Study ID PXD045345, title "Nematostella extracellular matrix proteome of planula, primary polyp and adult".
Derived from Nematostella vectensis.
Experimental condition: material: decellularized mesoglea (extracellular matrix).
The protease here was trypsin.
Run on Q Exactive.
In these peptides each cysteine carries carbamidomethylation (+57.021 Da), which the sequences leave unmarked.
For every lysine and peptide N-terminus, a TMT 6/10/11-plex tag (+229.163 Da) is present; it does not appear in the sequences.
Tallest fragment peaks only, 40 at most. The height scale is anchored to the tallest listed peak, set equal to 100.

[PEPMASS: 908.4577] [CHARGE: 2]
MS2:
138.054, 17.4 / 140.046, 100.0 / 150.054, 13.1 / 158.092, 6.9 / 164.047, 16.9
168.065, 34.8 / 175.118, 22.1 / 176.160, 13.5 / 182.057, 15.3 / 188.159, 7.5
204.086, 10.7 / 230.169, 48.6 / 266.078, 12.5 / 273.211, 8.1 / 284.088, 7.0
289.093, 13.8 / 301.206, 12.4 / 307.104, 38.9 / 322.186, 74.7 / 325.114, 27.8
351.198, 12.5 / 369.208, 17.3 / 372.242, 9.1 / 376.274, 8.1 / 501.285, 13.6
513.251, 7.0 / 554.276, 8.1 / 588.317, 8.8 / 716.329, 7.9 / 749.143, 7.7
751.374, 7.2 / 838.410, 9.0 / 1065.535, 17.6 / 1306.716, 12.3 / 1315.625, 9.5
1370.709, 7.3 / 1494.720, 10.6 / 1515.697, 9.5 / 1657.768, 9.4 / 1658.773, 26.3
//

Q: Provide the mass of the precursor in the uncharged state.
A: The neutral mass is 1814.901 Da, from (m/z − 1.00728) × 2.

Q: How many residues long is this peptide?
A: Residue count: 15.

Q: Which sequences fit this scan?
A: AAESYSLNIGSGDFR (99%)

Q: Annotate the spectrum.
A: 158.092 is y1-NH3 | 175.118 is y1 | 230.169 is cleaved tag | 273.211 is a1 | 301.206 is b1 | 322.186 is y2 | 372.242 is b2 | 501.285 is b3 | 588.317 is b4 | 751.374 is b5 | 838.410 is b6 | 1065.535 is b8 | 1315.625 is y12 | 1494.720 is b13 | 1515.697 is y14